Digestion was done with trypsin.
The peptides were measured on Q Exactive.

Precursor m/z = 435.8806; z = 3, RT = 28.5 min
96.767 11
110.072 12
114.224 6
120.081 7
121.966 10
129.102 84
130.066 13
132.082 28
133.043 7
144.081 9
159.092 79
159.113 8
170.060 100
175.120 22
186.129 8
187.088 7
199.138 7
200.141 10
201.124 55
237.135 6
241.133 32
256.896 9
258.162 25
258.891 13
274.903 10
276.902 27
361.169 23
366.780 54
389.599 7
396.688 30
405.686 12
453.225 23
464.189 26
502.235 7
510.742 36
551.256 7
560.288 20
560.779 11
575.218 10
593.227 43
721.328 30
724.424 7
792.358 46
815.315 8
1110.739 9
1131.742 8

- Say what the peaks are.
  133.043  Imm-C(cam)
159.092  Imm-W
175.120  y1+
258.162  a2+
361.169  y5++
396.688  y6++
453.225  y7++
464.189  y3+
502.235  y8-NH3++
510.742  y8++
575.218  y4-H2O+
593.227  y4+
721.328  y5+
792.358  y6+

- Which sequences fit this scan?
  WVDIAKEC(cam)ER
Conf.: 99%
Close rivals: none close

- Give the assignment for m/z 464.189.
  That peak, m/z 464.189, is y3+: the last 3 residues (CER), charge 1+.

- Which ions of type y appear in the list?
  y1, y3, y4, y5, y6, y7 and y8.